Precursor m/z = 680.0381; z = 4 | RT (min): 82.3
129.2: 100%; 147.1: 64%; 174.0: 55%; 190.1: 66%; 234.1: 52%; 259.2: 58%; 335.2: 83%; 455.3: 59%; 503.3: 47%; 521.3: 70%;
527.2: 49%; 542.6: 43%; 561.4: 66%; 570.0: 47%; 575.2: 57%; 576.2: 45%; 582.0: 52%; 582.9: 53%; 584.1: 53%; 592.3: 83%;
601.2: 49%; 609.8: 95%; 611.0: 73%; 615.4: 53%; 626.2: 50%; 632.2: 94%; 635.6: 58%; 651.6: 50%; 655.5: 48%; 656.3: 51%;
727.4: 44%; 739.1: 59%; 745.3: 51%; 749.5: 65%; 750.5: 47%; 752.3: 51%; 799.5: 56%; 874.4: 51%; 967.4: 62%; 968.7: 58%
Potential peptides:
  MESQQLSQHS(+79.97)PIS(+79.97)HGSAC(+57.02)ASVTSK, probability 0.25
  MES(+79.97)QQLSQHS(+79.97)PISHGSAC(+57.02)ASVTSK, probability 0.20
  MESQQLS(+79.97)QHS(+79.97)PISHGSAC(+57.02)ASVTSK, probability 0.20
  MES(+79.97)QQLS(+79.97)QHSPISHGSAC(+57.02)ASVTSK, probability 0.10
The peaks do not settle the modification site.
Peak labels for the leading candidate:
- 147.1: y1
- 234.1: y2
- 335.2: y3
- 521.3: y5
- 592.3: y6
- 655.5: precursor-H3PO4++++
- 752.3: y7
- 967.4: y10

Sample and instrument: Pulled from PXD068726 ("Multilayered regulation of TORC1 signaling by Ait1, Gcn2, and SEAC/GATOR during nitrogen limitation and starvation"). Sample source (organism): Saccharomyces cerevisiae. Digestion was done with trypsin. The instrument used was Orbitrap Fusion Lumos. Fragment m/z values are accurate only to about 0.5.